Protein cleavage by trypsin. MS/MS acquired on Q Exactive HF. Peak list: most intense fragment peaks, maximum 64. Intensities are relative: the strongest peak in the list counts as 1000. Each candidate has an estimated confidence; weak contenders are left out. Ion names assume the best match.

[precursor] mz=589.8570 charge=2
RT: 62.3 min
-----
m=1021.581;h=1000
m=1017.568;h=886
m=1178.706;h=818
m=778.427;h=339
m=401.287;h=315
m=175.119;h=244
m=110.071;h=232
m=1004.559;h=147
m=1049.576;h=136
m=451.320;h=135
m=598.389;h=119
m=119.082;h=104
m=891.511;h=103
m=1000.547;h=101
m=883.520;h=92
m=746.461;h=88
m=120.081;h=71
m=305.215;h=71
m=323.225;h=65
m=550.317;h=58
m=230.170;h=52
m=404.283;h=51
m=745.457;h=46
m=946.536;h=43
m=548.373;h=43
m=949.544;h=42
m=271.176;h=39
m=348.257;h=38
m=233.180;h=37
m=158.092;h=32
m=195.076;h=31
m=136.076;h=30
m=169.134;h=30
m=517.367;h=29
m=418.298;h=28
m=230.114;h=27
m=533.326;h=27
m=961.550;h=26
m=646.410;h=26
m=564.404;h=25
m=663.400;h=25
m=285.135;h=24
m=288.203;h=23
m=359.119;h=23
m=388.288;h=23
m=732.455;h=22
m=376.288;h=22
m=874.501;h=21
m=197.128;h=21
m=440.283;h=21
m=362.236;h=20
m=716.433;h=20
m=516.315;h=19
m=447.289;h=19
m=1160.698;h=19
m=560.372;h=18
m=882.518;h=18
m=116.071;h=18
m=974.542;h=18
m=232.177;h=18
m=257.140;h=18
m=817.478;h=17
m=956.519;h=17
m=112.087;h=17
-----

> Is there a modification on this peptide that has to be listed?
Yes, it carries a TMTpro tag on the N-terminus.

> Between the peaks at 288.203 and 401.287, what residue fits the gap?
Observed 113.084, residue mass 113.084, matched to leucine or isoleucine (L/I).

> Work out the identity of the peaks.
175.119 y_1, 288.203 y_2, 401.287 y_3, 516.315 y_4, 716.433 y_6, 817.478 y_7, 362.236 b_1, 550.317 b_3, 663.400 b_4, 778.427 b_5, 891.511 b_6, 158.092 y_1-17, 271.176 y_2-17, 1178.706 precursor, 112.087 imm. R-17, 305.215 intact tag

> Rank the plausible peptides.
1. [TMTpro]-GTSLDLLR (0.99)

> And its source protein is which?
Large ribosomal subunit protein uL15m (Mrpl15, A6JFJ5), residues 9 to 16.

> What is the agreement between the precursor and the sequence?
The calculated m/z equals 589.8568; accordingly, the error equals +0.3 ppm.

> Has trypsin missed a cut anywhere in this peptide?
No.

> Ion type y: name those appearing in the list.
y1, y2, y3, y4, y6 and y7.